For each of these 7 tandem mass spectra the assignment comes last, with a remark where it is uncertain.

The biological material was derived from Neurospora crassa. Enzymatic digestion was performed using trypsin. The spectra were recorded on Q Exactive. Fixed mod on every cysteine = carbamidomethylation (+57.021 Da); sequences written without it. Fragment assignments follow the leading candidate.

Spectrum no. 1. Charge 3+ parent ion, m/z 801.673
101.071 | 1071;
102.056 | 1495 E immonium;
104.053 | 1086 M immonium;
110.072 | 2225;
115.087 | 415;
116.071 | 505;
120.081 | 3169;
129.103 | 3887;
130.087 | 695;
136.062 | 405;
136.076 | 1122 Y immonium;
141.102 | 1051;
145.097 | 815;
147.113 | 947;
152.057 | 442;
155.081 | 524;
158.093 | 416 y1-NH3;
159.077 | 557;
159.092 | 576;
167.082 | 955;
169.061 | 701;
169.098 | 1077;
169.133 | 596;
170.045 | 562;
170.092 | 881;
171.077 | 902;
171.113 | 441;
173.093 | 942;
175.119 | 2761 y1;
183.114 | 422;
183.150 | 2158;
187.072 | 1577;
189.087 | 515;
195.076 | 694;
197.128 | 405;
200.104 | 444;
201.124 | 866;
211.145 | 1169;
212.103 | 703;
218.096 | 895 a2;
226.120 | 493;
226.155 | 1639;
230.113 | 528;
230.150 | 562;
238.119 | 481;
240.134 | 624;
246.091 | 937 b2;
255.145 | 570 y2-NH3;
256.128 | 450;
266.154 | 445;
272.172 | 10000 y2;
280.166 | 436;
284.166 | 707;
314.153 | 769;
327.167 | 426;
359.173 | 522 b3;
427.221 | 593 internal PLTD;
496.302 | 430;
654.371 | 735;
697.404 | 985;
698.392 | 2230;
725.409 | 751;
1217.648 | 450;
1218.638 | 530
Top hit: NMLGMGPEGYS(+79.97)EMDLPLTDPR - 50% or NMLGMGPEGY(+79.97)SEMDLPLTDPR - 40%

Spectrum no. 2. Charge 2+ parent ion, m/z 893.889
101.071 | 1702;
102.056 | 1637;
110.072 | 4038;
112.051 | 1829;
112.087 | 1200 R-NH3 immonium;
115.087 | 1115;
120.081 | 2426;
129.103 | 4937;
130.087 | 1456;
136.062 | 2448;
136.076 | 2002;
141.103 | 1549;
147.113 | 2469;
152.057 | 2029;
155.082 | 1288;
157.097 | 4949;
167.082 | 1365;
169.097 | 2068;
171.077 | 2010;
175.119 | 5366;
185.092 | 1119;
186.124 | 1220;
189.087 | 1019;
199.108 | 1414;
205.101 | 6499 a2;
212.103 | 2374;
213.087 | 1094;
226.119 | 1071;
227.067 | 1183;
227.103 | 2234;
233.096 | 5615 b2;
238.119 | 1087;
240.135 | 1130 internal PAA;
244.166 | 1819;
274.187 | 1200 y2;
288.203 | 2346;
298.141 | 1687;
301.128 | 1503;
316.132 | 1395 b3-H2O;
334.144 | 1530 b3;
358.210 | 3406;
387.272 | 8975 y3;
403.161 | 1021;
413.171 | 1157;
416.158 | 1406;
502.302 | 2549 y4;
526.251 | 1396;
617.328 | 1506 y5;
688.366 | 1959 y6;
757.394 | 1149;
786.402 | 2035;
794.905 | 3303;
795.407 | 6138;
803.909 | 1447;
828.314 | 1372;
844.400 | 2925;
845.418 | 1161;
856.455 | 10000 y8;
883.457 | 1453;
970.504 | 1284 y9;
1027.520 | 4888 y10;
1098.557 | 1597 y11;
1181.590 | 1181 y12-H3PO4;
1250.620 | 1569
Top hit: TMTSST(+79.97)AGNPAADDLRV - 55% or TMTSS(+79.97)TAGNPAADDLRV - 20% or TMTS(+79.97)STAGNPAADDLRV - 20%

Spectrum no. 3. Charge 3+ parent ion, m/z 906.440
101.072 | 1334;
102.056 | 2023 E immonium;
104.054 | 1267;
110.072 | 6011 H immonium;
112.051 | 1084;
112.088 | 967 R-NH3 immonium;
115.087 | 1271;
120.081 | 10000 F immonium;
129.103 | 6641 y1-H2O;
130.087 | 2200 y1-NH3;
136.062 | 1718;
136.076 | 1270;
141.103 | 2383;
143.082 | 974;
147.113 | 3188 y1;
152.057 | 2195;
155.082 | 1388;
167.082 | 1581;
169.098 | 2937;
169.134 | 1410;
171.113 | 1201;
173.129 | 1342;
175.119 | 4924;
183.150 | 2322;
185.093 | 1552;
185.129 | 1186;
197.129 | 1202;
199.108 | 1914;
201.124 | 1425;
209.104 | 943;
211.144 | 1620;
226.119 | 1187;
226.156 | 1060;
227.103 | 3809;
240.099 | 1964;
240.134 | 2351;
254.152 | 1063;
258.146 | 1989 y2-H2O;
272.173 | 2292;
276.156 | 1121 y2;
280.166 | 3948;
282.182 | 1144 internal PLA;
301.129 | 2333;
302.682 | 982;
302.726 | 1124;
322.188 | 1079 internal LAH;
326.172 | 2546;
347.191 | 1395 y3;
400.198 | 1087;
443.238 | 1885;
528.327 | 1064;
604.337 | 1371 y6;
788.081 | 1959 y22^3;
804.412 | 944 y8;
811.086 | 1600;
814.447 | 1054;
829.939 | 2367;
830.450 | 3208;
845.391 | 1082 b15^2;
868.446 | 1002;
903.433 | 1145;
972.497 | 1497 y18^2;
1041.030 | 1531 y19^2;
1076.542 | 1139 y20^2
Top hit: TSS(+79.97)PLAHFESRPLVSSHAESGLAEK - 45% or T(+79.97)SSPLAHFESRPLVSSHAESGLAEK - 25% or TS(+79.97)SPLAHFESRPLVSSHAESGLAEK - 20%

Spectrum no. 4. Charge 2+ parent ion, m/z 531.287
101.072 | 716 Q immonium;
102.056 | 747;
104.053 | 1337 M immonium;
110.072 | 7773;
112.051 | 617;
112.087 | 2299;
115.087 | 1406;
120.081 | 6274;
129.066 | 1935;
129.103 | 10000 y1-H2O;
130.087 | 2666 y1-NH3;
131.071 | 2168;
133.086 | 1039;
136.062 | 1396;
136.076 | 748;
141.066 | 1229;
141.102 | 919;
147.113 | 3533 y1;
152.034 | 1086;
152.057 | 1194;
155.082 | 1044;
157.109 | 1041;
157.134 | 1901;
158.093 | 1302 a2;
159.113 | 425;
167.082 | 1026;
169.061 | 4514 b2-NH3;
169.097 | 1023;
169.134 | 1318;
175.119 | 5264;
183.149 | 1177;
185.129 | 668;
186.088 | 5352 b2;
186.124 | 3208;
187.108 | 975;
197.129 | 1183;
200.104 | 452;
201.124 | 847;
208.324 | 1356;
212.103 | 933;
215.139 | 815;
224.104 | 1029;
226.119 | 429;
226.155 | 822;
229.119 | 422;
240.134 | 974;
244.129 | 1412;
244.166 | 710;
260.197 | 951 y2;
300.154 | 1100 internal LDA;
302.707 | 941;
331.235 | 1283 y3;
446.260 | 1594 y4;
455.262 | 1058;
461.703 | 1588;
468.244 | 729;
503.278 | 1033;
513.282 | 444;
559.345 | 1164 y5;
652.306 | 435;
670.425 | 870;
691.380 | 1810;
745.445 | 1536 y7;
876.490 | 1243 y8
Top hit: GQMSVLDALK - 99%

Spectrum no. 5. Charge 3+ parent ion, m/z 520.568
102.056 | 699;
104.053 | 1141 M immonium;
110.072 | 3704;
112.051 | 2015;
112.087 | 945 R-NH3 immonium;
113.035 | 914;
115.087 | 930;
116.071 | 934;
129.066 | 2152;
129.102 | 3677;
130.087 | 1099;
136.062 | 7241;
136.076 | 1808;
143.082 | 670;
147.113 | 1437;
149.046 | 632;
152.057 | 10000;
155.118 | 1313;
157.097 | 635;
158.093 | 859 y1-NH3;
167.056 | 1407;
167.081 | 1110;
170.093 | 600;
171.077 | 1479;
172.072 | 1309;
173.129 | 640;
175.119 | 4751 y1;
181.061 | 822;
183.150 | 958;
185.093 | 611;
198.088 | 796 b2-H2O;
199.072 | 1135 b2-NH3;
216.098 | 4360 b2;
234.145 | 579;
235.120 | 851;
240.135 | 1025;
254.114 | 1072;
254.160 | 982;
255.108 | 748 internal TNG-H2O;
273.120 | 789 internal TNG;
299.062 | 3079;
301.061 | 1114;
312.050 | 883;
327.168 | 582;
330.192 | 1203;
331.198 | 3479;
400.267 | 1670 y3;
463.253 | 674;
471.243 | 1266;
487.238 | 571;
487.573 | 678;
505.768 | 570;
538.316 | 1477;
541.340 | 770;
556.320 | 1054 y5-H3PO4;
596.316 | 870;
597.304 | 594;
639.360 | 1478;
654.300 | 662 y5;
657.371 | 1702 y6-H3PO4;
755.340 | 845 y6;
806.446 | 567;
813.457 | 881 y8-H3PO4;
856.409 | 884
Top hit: TNMSTNGVTSS(+79.97)PKR - 75% or TNMSTNGVTS(+79.97)SPKR - 15%

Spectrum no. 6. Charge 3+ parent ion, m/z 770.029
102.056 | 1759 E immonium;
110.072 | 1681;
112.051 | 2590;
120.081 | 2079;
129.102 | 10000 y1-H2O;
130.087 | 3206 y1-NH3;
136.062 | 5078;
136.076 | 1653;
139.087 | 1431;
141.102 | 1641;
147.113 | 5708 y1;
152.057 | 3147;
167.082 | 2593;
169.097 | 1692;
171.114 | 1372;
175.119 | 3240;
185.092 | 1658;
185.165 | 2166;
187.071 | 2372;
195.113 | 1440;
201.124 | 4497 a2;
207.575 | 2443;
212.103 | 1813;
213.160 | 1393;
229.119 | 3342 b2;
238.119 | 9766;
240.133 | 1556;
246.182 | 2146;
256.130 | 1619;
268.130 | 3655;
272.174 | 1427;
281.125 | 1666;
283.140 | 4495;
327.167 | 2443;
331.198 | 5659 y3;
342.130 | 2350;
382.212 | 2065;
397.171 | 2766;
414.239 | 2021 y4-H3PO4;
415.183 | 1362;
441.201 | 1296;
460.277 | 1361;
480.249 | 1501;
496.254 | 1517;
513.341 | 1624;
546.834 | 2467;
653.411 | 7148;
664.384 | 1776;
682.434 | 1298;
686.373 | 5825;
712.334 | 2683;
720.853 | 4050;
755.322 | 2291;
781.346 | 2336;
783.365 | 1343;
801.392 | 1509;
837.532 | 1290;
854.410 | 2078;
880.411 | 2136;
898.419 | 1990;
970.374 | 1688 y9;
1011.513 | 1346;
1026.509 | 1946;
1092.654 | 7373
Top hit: VEPGQVNSESVIVANGDTT(+79.97)PSK - 55%

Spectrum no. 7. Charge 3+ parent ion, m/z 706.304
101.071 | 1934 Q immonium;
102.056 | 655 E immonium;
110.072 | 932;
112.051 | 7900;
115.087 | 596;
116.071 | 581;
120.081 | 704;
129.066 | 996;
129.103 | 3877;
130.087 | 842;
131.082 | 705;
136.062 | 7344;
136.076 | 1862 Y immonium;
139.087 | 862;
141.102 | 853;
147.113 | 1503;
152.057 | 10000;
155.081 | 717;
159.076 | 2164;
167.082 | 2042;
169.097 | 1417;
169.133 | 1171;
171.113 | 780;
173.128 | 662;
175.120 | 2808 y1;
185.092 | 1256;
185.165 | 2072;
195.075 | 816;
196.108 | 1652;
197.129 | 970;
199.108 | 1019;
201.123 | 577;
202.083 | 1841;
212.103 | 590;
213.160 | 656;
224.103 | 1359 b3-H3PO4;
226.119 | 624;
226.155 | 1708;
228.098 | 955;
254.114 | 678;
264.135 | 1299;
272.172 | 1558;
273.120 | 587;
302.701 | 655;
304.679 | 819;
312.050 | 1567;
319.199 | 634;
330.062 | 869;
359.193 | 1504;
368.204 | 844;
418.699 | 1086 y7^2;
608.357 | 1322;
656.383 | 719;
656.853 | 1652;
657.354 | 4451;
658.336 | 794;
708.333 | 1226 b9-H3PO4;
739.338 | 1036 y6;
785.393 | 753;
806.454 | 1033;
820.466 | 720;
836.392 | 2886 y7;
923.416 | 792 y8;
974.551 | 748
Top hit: GS(+79.97)PPTASGALQM(+15.99)SPGYENTR - 60% or GSPPTAS(+79.97)GALQM(+15.99)SPGYENTR - 15% or GSPPTASGALQM(+15.99)S(+79.97)PGYENTR - 10% or GSPPT(+79.97)ASGALQM(+15.99)SPGYENTR - 5%